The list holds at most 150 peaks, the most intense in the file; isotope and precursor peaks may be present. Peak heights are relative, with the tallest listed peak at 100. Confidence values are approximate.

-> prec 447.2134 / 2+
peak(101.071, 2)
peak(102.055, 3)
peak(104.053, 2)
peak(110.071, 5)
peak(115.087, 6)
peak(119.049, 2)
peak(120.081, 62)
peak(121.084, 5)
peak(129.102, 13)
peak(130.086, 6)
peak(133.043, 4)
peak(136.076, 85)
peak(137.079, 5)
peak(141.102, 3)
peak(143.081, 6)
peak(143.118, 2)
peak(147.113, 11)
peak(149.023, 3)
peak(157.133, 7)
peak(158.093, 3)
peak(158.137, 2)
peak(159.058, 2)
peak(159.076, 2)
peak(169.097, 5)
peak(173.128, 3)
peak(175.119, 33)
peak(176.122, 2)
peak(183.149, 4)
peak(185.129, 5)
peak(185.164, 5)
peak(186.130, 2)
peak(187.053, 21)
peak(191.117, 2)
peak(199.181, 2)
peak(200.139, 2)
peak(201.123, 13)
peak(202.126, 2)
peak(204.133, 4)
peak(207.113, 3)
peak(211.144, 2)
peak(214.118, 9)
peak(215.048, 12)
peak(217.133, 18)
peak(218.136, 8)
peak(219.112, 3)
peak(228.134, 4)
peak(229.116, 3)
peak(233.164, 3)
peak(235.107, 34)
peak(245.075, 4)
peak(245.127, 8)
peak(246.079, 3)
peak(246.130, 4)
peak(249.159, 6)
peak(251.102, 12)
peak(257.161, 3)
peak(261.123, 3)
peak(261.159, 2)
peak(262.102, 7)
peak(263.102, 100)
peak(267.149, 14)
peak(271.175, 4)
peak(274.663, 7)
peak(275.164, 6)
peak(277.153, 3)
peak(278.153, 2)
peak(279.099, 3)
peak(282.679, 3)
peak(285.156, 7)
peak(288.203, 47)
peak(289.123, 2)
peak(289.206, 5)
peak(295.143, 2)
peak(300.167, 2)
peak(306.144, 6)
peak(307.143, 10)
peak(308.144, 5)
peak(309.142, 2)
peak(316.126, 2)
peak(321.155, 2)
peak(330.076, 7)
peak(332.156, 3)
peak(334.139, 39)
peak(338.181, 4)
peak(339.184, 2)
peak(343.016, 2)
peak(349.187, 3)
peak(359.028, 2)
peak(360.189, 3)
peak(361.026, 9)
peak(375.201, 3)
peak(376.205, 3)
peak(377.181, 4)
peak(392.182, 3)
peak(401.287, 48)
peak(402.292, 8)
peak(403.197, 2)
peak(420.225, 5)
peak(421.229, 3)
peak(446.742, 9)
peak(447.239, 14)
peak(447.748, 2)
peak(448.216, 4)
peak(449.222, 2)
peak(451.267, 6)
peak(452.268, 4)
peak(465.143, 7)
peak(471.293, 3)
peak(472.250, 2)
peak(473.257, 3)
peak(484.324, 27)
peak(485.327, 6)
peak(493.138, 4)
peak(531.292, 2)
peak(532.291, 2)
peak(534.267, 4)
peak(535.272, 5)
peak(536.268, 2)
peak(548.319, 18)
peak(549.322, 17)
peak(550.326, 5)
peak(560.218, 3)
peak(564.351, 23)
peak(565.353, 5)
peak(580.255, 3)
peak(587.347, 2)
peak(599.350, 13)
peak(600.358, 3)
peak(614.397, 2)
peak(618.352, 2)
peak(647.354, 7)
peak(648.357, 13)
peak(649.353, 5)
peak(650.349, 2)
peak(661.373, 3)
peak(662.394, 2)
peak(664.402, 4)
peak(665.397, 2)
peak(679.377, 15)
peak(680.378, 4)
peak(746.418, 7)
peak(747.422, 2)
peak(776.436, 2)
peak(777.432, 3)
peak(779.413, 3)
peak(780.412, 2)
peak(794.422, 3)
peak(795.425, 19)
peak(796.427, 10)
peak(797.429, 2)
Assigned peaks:
imm(Y): 136.076
imm(Y) isotope: 137.079
y1-NH3: 158.093
y1: 175.119
y1 isotope: 176.122
a2: 187.053
b2: 215.048
y2-NH3: 271.175
y4++: 282.679
y2: 288.203
y2 isotope: 289.206
b3: 330.076
internal-DYI: 392.182
y3: 401.287
y3 isotope: 402.292
a4: 465.143
b4: 493.138
y4: 564.351
y4 isotope: 565.353
y5: 679.377
y5 isotope: 680.378
Possible sequences:
- C[Pyro-carbamidomethyl]ADYILR | medium

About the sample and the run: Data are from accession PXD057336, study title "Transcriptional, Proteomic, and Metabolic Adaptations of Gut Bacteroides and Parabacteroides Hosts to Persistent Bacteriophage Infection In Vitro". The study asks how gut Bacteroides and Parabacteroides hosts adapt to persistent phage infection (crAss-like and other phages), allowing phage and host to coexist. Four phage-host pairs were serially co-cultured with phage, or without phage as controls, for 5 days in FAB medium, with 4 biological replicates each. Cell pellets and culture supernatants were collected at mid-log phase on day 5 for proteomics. The peptides come from proteins digested with trypsin. Note that the data were acquired on Orbitrap Exploris 480 with HCD fragmentation.